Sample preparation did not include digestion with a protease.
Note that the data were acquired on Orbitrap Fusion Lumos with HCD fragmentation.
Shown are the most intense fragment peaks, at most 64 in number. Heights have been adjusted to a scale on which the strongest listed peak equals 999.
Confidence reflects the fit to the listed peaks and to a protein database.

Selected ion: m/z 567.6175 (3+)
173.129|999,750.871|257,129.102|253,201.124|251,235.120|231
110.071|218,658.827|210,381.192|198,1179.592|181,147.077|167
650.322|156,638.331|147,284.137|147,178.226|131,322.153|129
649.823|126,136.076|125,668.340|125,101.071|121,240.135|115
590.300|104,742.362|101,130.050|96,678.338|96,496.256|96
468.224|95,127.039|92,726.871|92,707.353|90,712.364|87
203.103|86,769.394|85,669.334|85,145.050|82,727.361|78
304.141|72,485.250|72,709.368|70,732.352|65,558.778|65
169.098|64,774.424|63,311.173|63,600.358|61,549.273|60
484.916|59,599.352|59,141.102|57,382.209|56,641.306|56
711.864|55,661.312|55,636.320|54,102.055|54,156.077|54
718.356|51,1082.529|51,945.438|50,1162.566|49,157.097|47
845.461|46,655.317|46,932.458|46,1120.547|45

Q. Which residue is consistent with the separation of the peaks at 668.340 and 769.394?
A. The residue matching the gap of 101.054 is threonine (T), residue mass 101.048.

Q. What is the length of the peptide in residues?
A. The peptide is 16 residues long.

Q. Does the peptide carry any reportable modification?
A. No, nothing to report.

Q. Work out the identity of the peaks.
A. imm. Q (101.071), imm. H (110.071), y_1-NH3 (130.050), y_1 (147.077), a_2 (173.129), b_2 (201.124), int. TT (203.103), int. PH (235.120), y_2 (284.137), int. SPH-H2O (304.141), int. SPH (322.153), y_3 (381.192), y_4 (468.224), b_11-H2O++ (558.778), y_11++ (590.300), y_12-H2O++ (649.823), y_6-H2O (650.322), y_12++ (658.827), y_6 (668.340), y_13++ (707.353), b_14++ (709.368), y_14-NH3++ (742.362), y_14++ (750.871), y_7 (769.394), b_9 (932.458), y_10 (1082.529), y_11-NH3 (1162.566), y_11 (1179.592)

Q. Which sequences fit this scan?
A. TVSPHPGQQTTVSPHQ
Posterior probability: 0.99
Next best: -

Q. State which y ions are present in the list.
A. y1, y2, y3, y4, y6, y7, y10, y11, y12, y13 and y14.

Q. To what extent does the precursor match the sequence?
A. The expected m/z is 567.6165, making the error +1.7 ppm.

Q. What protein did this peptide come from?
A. D hordein (A0A8I6WKF6, Hordeum vulgare), residues 598 to 613 (other genes whose proteins hold it: 2).

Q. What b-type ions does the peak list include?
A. b2, b9 and b14.